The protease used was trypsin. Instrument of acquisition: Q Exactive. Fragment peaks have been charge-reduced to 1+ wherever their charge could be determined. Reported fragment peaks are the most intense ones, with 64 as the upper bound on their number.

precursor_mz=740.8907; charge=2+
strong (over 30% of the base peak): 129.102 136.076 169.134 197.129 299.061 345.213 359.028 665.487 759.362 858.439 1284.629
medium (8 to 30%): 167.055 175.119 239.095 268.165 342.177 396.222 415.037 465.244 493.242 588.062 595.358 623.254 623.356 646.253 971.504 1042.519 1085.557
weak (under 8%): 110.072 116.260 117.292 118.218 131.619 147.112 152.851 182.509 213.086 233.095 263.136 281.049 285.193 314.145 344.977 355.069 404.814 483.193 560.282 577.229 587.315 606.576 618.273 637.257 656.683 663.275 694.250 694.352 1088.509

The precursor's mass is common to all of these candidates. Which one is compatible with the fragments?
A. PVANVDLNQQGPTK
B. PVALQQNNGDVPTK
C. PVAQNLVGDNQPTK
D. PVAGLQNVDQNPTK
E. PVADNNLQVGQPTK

Answer: C
b and y ions matched to peaks: 5 for A, 5 for B, 12 for C, 6 for D and 5 for E.

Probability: 99%
Fragment annotation: 169.134 [a2], 759.362 [y7], 197.129 [b2], 345.213 [y3], 858.439 [y8], 129.102 [y1-18], 1284.629 [y12], 1085.557 [y10], 268.165 [b3], 971.504 [y9], 396.222 [b4], 493.242 [b5-17], 623.356 [b6], 595.358 [a6], 147.112 [y1], 587.315 [y5], 314.145 [internal AQN]